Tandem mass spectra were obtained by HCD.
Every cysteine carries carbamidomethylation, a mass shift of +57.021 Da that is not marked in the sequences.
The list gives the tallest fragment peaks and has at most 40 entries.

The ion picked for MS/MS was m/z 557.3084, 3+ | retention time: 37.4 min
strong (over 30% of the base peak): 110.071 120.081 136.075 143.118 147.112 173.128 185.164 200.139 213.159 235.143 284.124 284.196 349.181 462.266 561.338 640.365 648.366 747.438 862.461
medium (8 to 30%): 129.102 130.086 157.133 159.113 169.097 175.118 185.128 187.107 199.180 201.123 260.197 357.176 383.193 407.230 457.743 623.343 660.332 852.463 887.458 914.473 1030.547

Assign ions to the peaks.
- internal AI-CO, 157.13
- internal VS-CO, 159.11
- internal PA, 169.10
- internal IS-CO, 173.13
- y1, 175.12
- internal AI, 185.13
- a2, 185.16
- internal VS, 187.11
- internal IS, 201.12
- b2, 213.16
- internal PAD, 284.12
- b3, 284.20
- y3, 349.18
- internal IEN, 357.18
- internal PADV, 383.19
- y4, 462.27
- y5, 561.34
- b6-NH3, 623.34
- b6, 640.37
- y6, 648.37
- y7, 747.44
- y8, 862.46
- y10, 1030.55

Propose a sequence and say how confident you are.
IVAIENPADVSVISSR
Chance of being right: 0.99